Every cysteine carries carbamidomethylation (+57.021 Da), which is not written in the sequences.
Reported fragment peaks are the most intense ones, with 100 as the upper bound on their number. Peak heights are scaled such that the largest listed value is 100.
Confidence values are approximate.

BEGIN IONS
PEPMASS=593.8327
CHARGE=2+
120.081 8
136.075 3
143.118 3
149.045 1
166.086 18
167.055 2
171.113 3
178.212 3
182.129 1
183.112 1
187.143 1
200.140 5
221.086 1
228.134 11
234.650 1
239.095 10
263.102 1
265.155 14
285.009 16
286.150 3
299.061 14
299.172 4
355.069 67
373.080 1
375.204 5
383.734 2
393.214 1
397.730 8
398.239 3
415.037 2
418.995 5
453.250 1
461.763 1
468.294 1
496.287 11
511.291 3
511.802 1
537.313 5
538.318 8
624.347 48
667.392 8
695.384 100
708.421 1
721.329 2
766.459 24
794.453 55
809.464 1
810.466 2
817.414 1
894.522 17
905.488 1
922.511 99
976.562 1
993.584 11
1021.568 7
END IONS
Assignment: REPIQAVQVF
Chance of being right: 99%
Monoisotopic mass: 1185.6506 Da; Precursor mass error: +0.2 ppm; Matched intensity: 72%; Bonds covered: 7 of 9; Observed mass: 1185.651 Da; Termini: one end was not made by the enzyme
Fragment matches: 695.384 [b6]; 922.511 [b8]; 794.453 [b7]; 624.347 [b5]; 766.459 [a7]; 166.086 [y1]; 894.522 [a8]; 265.155 [y2]; 496.287 [b4]; 228.134 [int(VQ)]; 667.392 [a6]; 120.081 [imm. F]; 397.730 [b7^2]; 375.204 [y3-18]; 200.140 [int(VQ-28)]; 299.172 [int(QAV)]; 171.113 [int(AV)]; 398.239 [int(AVQV)]; 511.291 [b9^2]; 286.150 [b2]; 143.118 [int(AV-28)]; 393.214 [y3]; 468.294 [a4]; 905.488 [b8-17]; 461.763 [b8^2]; 453.250 [b8-17^2]

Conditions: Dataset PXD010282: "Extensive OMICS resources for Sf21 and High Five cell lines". Species listed for the study: Spodoptera frugiperda and Trichoplusia ni. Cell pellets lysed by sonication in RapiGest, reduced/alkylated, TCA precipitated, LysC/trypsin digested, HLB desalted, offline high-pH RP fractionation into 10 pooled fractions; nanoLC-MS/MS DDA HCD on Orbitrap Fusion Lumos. The sample: strain: High Five; material: cells; extract: tryptic peptides, high pH reversed-phase prefractionated; method: MaxQuant Andromeda peak list, HCD FTMS. For digestion, trypsin was used. The peak lists were processed by MaxQuant, which moves fragments of known charge to their 1+ m/z.